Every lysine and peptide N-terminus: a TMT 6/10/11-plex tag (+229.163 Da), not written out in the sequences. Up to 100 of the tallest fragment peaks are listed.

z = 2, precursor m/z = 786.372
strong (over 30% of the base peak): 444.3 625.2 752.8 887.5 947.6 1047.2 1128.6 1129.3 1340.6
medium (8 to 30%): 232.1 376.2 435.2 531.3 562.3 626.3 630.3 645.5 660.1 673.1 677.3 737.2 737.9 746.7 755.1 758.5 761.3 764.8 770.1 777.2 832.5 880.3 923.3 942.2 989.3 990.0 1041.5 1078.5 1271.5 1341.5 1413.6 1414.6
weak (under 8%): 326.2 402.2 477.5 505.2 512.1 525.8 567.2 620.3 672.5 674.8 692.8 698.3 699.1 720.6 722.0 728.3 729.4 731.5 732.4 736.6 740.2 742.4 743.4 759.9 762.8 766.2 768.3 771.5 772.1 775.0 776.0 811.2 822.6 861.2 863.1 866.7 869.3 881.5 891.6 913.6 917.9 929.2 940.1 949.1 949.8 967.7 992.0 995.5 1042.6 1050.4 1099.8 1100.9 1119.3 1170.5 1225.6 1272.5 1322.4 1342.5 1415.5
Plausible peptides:
* ATEVMADMFDGR - 99%
Modifications: only the fixed ones | Molecular formula: C63[13C]4H107N16[15N]O22S2 | Calculated monoisotopic mass: 1570.7323 Da | Share of listed intensity explained: 37% | Cleavages seen: 10 of 11 | Neutral mass: 1570.729 Da
Peak identities: b7 = 947.6, b10 = 1340.6, y5 = 625.2, b3 = 531.3, b5 = 761.3, y2 = 232.1, precursor-H2O(2+) = 777.2, b4 = 630.3, b8 = 1078.5, b10 M+1 = 1341.5, y11 = 1271.5, y9 = 1041.5, b6 = 832.5, y5 M+1 = 626.3, y10 = 1170.5, b9 = 1225.6, b2 = 402.2, b5-H2O = 743.4, y9 M+1 = 1042.6, y11 M+1 = 1272.5

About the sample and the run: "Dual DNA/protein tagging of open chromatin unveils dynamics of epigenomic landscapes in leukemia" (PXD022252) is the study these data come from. Species sampled: Homo sapiens. Recorded for this sample: material: nuclear lysate; extract: streptavidin enrichment of biotin-tagged chromatin proteins. Digestion of the proteins employed trypsin. Which instrument and fragmentation? LTQ Orbitrap and CID. The fragment scans are low resolution (about ±0.5 m/z).